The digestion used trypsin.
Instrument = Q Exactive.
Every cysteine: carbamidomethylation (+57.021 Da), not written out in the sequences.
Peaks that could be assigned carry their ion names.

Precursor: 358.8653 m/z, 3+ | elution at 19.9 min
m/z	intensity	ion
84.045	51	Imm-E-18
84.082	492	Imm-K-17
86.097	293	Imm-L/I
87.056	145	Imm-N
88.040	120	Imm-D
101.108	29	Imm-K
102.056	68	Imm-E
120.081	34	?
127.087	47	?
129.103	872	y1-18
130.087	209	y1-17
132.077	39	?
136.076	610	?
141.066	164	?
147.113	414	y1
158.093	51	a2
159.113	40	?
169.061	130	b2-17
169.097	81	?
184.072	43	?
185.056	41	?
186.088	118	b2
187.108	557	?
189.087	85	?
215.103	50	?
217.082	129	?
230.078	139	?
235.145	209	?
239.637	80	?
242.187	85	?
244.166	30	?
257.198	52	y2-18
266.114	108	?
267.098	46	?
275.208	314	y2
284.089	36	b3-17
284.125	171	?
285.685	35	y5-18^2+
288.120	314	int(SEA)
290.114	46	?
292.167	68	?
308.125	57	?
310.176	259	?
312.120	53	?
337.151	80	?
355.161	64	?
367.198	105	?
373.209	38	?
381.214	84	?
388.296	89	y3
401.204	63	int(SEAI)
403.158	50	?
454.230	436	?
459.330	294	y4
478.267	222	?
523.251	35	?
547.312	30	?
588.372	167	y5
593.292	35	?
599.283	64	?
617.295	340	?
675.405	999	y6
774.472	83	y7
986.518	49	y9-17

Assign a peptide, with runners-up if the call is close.
ANDVSEAIKK 0.99